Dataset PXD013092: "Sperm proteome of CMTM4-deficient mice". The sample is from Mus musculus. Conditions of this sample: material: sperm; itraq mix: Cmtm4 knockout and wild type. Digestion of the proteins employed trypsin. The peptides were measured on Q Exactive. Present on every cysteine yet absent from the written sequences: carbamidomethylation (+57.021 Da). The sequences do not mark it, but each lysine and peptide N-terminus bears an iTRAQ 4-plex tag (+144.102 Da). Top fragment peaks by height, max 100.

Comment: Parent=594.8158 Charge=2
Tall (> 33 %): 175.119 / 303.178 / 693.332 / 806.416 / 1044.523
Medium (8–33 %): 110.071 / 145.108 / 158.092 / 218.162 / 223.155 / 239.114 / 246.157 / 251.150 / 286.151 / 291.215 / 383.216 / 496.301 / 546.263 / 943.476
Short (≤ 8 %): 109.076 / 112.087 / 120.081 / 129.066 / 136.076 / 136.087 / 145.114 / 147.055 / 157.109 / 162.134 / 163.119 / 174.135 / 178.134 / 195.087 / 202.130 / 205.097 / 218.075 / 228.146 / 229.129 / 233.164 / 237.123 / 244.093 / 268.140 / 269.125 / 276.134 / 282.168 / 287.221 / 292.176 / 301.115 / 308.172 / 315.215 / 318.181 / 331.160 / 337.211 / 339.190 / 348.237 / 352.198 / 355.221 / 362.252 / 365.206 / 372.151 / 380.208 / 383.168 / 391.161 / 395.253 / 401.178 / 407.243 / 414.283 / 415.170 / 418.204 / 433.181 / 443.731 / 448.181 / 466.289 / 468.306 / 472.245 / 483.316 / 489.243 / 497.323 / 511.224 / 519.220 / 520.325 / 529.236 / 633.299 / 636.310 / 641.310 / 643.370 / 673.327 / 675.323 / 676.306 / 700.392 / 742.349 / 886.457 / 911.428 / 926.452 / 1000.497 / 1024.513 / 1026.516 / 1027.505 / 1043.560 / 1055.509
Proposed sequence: THIFGADGAR
Estimated confidence: 0.99
Chemical formula: C49[13C]3H81N16[15N]O15; Calculated monoisotopic mass: 1187.6169 Da; Explained intensity: 72%; Bond coverage: 9 of 9; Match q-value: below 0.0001; Protein match: Iron-sulfur cluster transfer protein NUBPL (Nubpl, Q9CWD8); Organism: Mus musculus; Residues the ladder does not order: none
Labelled peaks:
| m/z | ion |
|---|---|
| 175.119 | y1 |
| 303.178 | y3 |
| 418.204 | y4 |
| 489.243 | y5 |
| 546.263 | y6 |
| 693.332 | y7 |
| 806.416 | y8 |
| 246.157 | b1 |
| 383.216 | b2 |
| 496.301 | b3 |
| 643.370 | b4 |
| 700.392 | b5 |
| 886.457 | b7 |
| 443.731 | b7(2+) |
| 943.476 | b8 |
| 472.245 | b8(2+) |
| 157.109 | y1-H2O |
| 158.092 | y1-NH3 |
| 228.146 | y2-H2O |
| 229.129 | y2-NH3 |
| 286.151 | y3-NH3 |
| 401.178 | y4-NH3 |
| 529.236 | y6-NH3 |
| 675.323 | y7-H2O |
| 676.306 | y7-NH3 |
| 926.452 | y9-NH3 |
| 365.206 | b2-H2O |
| 218.162 | a1 |
| 355.221 | a2 |
| 468.306 | a3 |
| 129.066 | int(GA) |
| 205.097 | int(FG) |
| 223.155 | int(HI-CO) |
| 244.093 | int(GAD) |
| 251.150 | int(HI) |
| 276.134 | int(FGA) |
| 301.115 | int(GADG) |
| 318.181 | int(IFG) |
| 391.161 | int(FGAD) |
| 110.071 | immonium H |
| 112.087 | immonium R-NH3 |
| 120.081 | immonium F |
| 145.108 | intact tag |